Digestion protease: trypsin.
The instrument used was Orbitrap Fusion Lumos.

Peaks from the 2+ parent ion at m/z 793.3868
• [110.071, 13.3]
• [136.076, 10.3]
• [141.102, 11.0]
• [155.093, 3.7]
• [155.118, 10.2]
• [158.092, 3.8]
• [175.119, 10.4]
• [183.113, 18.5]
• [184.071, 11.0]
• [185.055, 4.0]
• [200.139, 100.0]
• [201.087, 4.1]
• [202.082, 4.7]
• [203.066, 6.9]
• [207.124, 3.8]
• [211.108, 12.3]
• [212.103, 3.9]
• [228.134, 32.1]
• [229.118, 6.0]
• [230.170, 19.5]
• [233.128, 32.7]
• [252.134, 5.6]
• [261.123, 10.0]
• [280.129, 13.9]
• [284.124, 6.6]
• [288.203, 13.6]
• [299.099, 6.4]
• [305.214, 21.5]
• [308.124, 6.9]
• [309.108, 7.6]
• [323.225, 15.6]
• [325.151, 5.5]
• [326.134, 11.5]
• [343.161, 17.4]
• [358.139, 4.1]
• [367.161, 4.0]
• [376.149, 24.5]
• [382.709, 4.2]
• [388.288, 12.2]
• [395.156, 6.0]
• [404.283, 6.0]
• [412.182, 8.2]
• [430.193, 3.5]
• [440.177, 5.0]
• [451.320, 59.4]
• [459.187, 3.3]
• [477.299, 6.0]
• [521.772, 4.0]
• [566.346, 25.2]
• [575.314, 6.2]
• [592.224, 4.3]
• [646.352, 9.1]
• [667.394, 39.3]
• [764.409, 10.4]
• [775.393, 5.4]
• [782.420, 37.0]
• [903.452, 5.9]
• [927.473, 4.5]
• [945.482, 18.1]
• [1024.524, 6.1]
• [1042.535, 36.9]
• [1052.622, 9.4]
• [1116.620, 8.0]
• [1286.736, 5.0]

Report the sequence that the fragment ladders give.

The precursor at m/z 793.3868 with charge 2+ has a neutral mass of 1584.759 Da.

y ions in order from the C-terminus, measured from water plus a proton (19.018):
y1 451.320: +432.302 = K(+304.21)
y2 566.346: +115.026 = D
y3 667.394: +101.048 = T
y4 782.420: +115.026 = D
y5 945.482: +163.062 = Y
y6 1042.535: +97.053 = P
Last y ion to MH+: 543.23 = a gap that this step does not resolve

b ladder from the N-terminus, baseline proton = 1.007:
b2 228.134: +227.127 = a gap that could be A + R, or L/I + N, or Q + V
b3 343.161: +115.027 = D
b4 430.193: +87.032 = S

b 430.193 plus y 1042.535 differs from the neutral mass plus two protons by 114.05 = N

Putting the steps together: <227.127>DSNPYDTDK(tmtpro). This is not a full sequence.

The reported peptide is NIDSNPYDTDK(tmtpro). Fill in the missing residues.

Gap 227.127 -> NI (227.127)
Whole peptide: calculated 1584.759 Da, measured 1584.759.

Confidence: 99%
Ions assigned: y1 +K(tmtpro) = 451.320, y2 +D = 566.346, y3 +T = 667.394, y4 +D = 782.420, y5 +Y = 945.482, y6 +P = 1042.535, y6^2+ = 521.772, b2 +NI = 228.134, b3 +D = 343.161, b4 +S = 430.193, y4-H2O = 764.409, y5-H2O = 927.473, y6-H2O = 1024.524, b2-NH3 = 211.108, b3-H2O = 325.151, b3-NH3 = 326.134, b4-H2O = 412.182, a2 = 200.139, internal SN-H2O = 184.071, internal DS-H2O = 185.055, internal SN = 202.082, internal DS = 203.066, internal NP = 212.103, internal ID = 229.118, internal PY-CO = 233.128, internal PY = 261.123, internal PYD = 376.149, internal PYDTD = 592.224, imm(Y) = 136.076, intact tag = 305.214